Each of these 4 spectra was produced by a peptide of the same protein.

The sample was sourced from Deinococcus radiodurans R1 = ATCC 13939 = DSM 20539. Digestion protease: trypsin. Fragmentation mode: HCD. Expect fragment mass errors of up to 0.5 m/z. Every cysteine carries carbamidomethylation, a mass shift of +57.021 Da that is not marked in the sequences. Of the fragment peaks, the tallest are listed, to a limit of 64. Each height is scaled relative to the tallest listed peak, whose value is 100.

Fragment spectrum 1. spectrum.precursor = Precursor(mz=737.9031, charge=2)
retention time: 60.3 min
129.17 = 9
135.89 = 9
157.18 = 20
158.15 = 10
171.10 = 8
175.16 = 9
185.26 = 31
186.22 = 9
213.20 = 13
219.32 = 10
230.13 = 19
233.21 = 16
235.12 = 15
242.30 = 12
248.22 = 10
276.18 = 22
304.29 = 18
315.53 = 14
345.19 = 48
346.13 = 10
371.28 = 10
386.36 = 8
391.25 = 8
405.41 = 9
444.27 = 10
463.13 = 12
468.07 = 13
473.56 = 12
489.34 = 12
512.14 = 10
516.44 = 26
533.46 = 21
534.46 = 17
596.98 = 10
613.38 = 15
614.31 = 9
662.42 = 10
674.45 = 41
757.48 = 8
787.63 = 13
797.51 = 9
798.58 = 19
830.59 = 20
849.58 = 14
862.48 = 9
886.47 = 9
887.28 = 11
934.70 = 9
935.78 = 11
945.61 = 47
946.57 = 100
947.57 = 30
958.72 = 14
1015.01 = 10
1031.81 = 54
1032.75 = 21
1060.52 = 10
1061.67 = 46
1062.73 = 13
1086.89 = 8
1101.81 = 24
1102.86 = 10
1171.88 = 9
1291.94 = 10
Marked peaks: 175.16 -> y1 +R; 304.29 -> y2 +E; 516.44 -> y4 +VL; 613.38 -> y5 +P; 797.51 -> y7 +AL; 934.70 -> y8 +H; 468.07 -> y8^2; 1031.81 -> y9 +P; 444.27 -> b5; 862.48 -> b9; 1171.88 -> b12 +PVL; 157.18 -> y1-H2O; 242.30 -> b3-H2O; 345.19 -> a4; 1032.75 -> y9 iso1
Peptide: GSDIAPHALPVLER (confident, 98%)

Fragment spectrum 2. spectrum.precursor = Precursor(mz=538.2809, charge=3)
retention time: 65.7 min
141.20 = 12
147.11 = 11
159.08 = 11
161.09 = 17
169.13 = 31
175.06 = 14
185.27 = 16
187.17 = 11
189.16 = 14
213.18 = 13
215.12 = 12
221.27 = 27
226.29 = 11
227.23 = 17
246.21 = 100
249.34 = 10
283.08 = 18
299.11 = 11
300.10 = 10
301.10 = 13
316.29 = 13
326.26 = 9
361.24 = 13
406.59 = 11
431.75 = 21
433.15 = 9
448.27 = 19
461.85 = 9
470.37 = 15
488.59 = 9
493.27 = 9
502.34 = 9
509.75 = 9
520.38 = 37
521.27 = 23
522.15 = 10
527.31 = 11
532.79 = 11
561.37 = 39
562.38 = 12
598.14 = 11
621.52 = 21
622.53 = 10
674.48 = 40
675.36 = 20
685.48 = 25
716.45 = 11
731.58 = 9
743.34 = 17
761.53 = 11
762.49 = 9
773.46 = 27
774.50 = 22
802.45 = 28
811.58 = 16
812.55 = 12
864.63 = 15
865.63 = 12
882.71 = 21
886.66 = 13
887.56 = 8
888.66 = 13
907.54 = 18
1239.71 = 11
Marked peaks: 175.06 -> y1 +R; 246.21 -> y2 +A; 361.24 -> y3 +D; 448.27 -> y4 +S; 561.37 -> y5 +L; 674.48 -> y6 +L; 811.58 -> y7 +H; 406.59 -> y7^2; 685.48 -> y13^2; 802.45 -> b8; 470.37 -> b9^2 +H; 562.38 -> y5 iso1; 675.36 -> y6 iso1
Peptide: KDATDTVAHLLSDAR (confident, 99%)

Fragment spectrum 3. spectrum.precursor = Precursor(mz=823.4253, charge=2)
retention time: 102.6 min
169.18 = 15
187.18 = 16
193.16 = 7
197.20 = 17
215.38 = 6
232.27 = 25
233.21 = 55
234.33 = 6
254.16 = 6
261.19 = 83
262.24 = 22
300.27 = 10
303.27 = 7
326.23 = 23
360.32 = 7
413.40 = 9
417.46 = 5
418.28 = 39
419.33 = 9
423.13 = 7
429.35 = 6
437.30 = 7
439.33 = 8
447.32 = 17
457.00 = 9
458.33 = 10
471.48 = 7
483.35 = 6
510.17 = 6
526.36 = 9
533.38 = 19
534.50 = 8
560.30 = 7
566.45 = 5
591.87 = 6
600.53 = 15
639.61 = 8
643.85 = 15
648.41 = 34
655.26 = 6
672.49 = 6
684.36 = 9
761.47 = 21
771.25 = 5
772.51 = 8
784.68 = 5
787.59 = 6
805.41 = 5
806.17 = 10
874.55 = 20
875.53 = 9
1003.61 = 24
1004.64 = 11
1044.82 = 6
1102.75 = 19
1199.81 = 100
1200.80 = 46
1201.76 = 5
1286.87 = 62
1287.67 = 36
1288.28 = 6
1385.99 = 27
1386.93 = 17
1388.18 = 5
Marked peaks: 232.27 -> y2 +GR; 418.28 -> y4 +GE; 533.38 -> y5 +D; 648.41 -> y6 +D; 761.47 -> y7 +L; 874.55 -> y8 +I; 1003.61 -> y9 +E; 1102.75 -> y10 +V; 1199.81 -> y11 +P; 600.53 -> y11^2; 1286.87 -> y12 +S; 1385.99 -> y13 +V; 261.19 -> b2 +FL; 360.32 -> b3 +V; 447.32 -> b4 +S; 772.51 -> b7 +PVE; 215.38 -> y2-NH3; 429.35 -> b4-H2O; 526.36 -> b5-H2O; 233.21 -> a2; 643.85 -> y12^2 or b6; 534.50 -> y5 iso1; 875.53 -> y8 iso1; 1004.64 -> y9 iso1; 1200.80 -> y11 iso1; 1386.93 -> y13 iso1
Peptide: FLVSPVEILDDGEGR (confident, 99%)

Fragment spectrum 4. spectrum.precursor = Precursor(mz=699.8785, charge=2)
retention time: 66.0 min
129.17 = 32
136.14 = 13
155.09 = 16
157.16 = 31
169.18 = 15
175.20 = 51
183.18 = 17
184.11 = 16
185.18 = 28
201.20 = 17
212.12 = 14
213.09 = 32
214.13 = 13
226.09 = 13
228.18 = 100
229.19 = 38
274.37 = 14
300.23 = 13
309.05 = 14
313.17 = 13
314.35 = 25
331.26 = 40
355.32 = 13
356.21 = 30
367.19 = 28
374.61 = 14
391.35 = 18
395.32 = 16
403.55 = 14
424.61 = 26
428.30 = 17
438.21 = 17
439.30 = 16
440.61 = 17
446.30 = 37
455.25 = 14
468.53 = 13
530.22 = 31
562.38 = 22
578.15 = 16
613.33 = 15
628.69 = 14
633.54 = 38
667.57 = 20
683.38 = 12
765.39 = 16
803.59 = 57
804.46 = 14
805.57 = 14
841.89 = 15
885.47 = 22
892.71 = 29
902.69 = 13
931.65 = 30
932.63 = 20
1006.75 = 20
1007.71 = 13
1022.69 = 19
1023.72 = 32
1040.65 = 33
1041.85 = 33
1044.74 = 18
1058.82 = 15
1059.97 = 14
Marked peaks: 175.20 -> y1 +R; 331.26 -> y2 +R; 446.30 -> y3 +D; 805.57 -> y6 +PFD; 530.22 -> y9^2 +PGV; 157.16 -> b2 +GV; 228.18 -> b3 +A; 438.21 -> b5 +LP; 428.30 -> y3-H2O; 129.17 -> a2; 313.17 -> a4 or y2-H2O
Peptide: GVALPGVPFDDRR (confident, 99%)

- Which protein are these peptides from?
  Ferredoxin/ferredoxin--NADP reductase, putative (DR_0496, Q9RX19).

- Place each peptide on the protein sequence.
  GSDIAPHALPVLER (204-217), FLVSPVEILDDGEGR (300-314), GVALPGVPFDDRR (353-365), KDATDTVAHLLSDAR (400-414).

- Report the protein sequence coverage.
  Sequence coverage: 57/479 residues, 12%.